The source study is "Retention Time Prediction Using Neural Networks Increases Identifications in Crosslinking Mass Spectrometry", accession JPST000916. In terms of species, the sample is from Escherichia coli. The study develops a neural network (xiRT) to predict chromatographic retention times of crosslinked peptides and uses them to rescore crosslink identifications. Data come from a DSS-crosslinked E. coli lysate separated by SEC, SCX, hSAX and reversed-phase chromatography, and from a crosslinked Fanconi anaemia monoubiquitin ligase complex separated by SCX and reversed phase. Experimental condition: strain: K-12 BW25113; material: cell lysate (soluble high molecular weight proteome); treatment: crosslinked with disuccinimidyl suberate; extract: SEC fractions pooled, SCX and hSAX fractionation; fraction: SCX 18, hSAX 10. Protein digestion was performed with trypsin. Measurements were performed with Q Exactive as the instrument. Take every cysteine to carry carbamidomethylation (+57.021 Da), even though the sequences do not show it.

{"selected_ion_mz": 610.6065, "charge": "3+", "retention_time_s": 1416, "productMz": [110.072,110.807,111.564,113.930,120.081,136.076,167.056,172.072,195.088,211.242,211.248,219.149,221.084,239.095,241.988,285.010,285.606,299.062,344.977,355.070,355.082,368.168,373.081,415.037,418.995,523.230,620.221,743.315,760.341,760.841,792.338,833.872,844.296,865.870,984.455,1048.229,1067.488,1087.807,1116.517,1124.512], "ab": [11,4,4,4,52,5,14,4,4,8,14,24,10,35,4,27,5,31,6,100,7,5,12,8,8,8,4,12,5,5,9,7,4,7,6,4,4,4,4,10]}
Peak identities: y4 = 523.230, y6 +GY = 743.315, y8 +LQ = 984.455, y14^2+ = 792.338, y15^2+ +F = 865.870, y9-CH4SO = 1067.488, y10-CH4SO = 1124.512, y14-CH4SO^2+ = 760.341, y15-CH4SO^2+ = 833.872, a2 = 219.149, imm. H = 110.072, imm. F = 120.081, imm. Y = 136.076, y14-CH4SO^2+ iso1 = 760.841
Putative peptide: VFGNSHGM(ox)LQGYCSTR
Posterior probability: 90%
Lower-ranked matches: -
Modifications: oxidation on M8 | Calculated mass: 1828.7985 Da | Precursor error: -0.4 ppm | Matched intensity: 33% | Bonds covered: 5 of 15 | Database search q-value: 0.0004 | Source protein: Metalloprotease PmbA (pmbA, P0AFK1) | Position in protein: 171-186